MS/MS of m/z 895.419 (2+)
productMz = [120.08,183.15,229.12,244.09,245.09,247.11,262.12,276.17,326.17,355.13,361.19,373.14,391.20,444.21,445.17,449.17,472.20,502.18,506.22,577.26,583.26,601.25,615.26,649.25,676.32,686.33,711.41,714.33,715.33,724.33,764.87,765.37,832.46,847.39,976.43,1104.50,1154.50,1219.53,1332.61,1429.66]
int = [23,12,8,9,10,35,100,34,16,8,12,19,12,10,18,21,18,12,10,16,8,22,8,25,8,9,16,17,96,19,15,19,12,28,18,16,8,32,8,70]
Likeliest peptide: FNVPLDQEGNVADDTR (confidence 0.99)
Modifications: none
Elemental formula: C75H116N22O29
Explained intensity: 71%
Bond coverage: 12 of 15
Measured neutral mass: 1788.823 Da
Specificity: one end was not made by the enzyme
What each peak is: 120.08 (immonium F) | 229.12 (internal-LD) | 244.09 (internal-DQ) | 245.09 (b2-NH3) | 262.12 (b2) | 276.17 (y2) | 326.17 (internal-PLD) | 355.13 (internal-DQE-H2O) | 361.19 (b3) | 373.14 (internal-DQE) | 391.20 (y3) | 506.22 (y4) | 577.26 (y5) | 601.25 (y11-H2O++) | 676.32 (y6) | 715.33 (y13++) | 764.87 (y14++) | 765.37 (y14++ M+1) | 847.39 (y8) | 976.43 (y9) | 1104.50 (y10) | 1219.53 (y11) | 1332.61 (y12) | 1429.66 (y13)

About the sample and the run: Sample details: organism: Desulfofundulus kuznetsovii; strain: TPOSR; material: cells; genotype: wild type; treatment: electron donor: butanol; dose: 5 mM; medium: sulfate basal medium with cobalt and vitamin B12; time: mid-exponential phase; setting: 55 °C. Digestion of the proteins employed trypsin. Mass spectrometer Orbitrap Exploris 480, fragmentation HCD.